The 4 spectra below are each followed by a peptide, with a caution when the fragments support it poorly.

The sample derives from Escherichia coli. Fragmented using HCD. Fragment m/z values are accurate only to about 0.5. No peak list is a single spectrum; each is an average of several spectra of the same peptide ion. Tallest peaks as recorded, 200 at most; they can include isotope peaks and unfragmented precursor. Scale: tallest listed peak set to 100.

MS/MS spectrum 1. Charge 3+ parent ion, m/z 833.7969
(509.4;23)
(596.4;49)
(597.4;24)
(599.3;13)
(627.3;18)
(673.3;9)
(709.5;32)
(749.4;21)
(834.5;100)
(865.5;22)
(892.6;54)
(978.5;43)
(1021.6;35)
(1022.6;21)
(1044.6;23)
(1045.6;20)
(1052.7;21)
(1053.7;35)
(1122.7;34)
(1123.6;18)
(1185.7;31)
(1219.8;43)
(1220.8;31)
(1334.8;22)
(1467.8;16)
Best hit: IPLVTTGGAGGQIDPTQIQVTDL(+6.02)AK
Match probability: 60%
Runners-up: none
Fragment matches: 1021.6: y9, 1022.6: y9 iso1, 1052.7: b12, 1122.7: y10, 1123.6: y10 iso1, 1219.8: y11, 1220.8: y11 iso1, 1334.8: y12

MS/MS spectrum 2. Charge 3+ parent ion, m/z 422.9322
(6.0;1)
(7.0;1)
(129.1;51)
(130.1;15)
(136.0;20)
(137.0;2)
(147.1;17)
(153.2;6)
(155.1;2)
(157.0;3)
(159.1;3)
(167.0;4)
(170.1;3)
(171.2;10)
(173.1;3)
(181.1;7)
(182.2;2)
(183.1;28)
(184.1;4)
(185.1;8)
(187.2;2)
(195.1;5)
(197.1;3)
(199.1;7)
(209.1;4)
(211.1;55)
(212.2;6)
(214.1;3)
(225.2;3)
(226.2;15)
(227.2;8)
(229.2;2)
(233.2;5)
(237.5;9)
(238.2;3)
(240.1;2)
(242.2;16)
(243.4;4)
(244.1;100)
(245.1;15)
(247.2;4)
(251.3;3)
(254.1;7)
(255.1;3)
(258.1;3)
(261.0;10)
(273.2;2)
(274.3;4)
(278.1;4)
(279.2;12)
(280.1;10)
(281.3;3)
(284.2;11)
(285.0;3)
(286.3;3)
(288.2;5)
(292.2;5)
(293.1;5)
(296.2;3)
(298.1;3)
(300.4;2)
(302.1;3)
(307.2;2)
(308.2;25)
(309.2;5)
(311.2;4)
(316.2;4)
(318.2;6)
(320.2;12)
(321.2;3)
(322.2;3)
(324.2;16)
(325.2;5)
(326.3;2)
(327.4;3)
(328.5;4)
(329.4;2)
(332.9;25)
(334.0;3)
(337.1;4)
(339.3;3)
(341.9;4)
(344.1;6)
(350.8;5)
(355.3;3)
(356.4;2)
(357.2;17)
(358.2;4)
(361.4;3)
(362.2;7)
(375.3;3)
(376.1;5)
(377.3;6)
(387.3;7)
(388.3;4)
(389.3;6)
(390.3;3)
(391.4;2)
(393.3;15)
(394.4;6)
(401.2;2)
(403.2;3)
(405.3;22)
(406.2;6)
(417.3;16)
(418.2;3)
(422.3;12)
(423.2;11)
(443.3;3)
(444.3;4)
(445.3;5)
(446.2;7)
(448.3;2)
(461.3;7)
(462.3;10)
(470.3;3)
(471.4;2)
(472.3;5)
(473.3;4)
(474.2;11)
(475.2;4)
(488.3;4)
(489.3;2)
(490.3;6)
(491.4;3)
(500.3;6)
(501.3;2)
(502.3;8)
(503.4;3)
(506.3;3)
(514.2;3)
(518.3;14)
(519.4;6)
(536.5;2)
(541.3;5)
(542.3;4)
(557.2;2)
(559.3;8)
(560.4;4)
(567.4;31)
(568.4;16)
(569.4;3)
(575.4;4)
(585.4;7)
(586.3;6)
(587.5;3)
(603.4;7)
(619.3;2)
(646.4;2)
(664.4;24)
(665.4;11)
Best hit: LKYPTPPIIPK
Match probability: 99%
Runners-up: none
Order taken from the database: L1-K2
Fragment matches: 129.1: y1-H2O, 136.0: imm(Y), 147.1: y1, 226.2: y2-H2O, 242.2: b2, 244.1: y2, 284.2: y5++, 332.9: y6++, 357.2: y3, 358.2: y3 iso1, 405.3: b3, 406.2: b3 iso1, 470.3: y4, 502.3: b4, 503.4: b4 iso1, 567.4: y5, 664.4: y6, 665.4: y6 iso1

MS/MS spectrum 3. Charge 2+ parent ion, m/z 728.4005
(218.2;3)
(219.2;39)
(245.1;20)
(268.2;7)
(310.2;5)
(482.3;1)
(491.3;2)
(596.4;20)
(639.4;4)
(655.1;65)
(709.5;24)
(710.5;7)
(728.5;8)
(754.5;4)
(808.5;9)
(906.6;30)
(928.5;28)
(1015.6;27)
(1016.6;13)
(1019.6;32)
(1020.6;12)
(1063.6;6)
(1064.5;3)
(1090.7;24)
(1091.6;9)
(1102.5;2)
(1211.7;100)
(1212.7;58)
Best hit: AFFANPVL(+6.02)TGAVDK
Match probability: 90%
Runners-up: none
Order taken from the database: A1-F2, N5-P6, L8-K14
Fragment matches: 219.2: b2, 245.1: y2-NH3, 709.5: y7, 710.5: y7 iso1, 808.5: y8, 1019.6: y10, 1020.6: y10 iso1, 1090.7: y11, 1091.6: y11 iso1

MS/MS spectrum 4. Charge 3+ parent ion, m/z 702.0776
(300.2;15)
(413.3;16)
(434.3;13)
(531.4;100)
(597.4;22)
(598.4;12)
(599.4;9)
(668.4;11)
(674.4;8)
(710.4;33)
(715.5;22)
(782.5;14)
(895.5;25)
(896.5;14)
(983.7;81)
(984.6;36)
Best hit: APMILALANPEPEILPPL(+6.02)AK
Match probability: 90%
Runners-up: none
Order taken from the database: A1-M3, L5-A6, A8-N9, P10-E11, P12-E13, P17-K20
Fragment matches: 300.2: b3, 413.3: b4, 434.3: y4, 531.4: y5, 597.4: b6, 598.4: b6 iso1, 674.4: b13++, 710.4: b7, 895.5: b9, 896.5: b9 iso1, 983.7: y9, 984.6: y9 iso1